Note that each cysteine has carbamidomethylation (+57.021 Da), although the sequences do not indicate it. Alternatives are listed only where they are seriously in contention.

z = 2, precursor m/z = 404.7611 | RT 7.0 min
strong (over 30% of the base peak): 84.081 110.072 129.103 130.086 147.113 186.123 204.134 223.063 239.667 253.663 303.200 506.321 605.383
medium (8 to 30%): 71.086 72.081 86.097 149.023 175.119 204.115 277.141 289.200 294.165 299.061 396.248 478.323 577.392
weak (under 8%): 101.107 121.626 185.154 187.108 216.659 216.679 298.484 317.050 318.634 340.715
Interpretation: HRVLVGK - confident, 98%
PTMs: none
Formula: C36H65N13O8
Calculated mass: 807.5079 Da
Backbone bonds with an ion: 4 of 6
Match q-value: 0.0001
Protein's organism: Frankia alni
Precursor neutral mass: 807.508 Da
Order not shown by the fragments: H1-R2, V3-L4
Peak annotations:
mz,ion
129.103,y1-H2O
204.134,y2
84.081,imm K-NH3
110.072,imm H
130.086,y1-NH3
147.113,y1
506.321,b4
186.123,y2-H2O
605.383,b5
303.200,y3
253.663,b4++
577.392,a5
72.081,imm V
396.248,p-NH3++
294.165,b2
86.097,imm L/I
478.323,a4
277.141,b2-NH3
187.108,y2-NH3
101.107,imm K

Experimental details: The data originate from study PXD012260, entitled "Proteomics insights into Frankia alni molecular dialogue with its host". Taxonomy: Frankia alni ACN14a. The sample: strain: ACN14a. Protease used: trypsin. Acquisition was done on Q Exactive.